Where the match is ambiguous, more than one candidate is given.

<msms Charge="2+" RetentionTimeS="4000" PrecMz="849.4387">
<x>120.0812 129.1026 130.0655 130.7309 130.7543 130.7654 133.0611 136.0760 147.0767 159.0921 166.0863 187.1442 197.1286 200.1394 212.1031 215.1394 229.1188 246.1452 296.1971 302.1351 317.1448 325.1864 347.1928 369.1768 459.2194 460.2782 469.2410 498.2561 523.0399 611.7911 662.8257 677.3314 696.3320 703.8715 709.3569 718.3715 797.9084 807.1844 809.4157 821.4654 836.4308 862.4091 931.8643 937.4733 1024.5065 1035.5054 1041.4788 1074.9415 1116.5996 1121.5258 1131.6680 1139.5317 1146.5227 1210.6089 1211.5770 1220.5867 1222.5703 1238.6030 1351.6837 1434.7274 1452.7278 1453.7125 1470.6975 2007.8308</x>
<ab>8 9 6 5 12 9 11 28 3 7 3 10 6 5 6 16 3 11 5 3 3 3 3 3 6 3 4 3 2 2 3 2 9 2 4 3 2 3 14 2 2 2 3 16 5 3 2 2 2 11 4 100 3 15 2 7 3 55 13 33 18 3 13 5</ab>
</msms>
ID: TQLSHEIQSDVLTIN, probability 0.95
Precursor error: -0.2 ppm | Explained intensity: 66% | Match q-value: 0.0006 | Protein's organism: Homo sapiens | Neutral mass: 1696.863 Da | Residues whose order the peaks leave open: T1-E6
What each peak is:
m/z 133.0611: y1
m/z 187.1442: internal LT-CO
m/z 197.1286: internal LT-H2O
m/z 212.1031: b2-H2O
m/z 215.1394: internal LT
m/z 229.1188: y2-NH3
m/z 246.1452: y2
m/z 302.1351: internal SDV
m/z 325.1864: b3-H2O
m/z 347.1928: y3
m/z 460.2782: y4
m/z 469.2410: b8 2+
m/z 696.3320: b6
m/z 809.4157: b7
m/z 937.4733: b8
m/z 1024.5065: b9
m/z 1121.5258: b10-H2O
m/z 1139.5317: b10
m/z 1210.6089: a11
m/z 1220.5867: b11-H2O
m/z 1238.6030: b11
m/z 1351.6837: b12
m/z 1434.7274: b13-H2O
m/z 1452.7278: b13

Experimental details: This one is from Homo sapiens. Sample details: strain: Fibro-iPSC; material: cells; treatment: untreated; extract: MHC class I immunoprecipitation (W6/32). Measurement was carried out with no protease digestion. Data acquired on Q Exactive HF.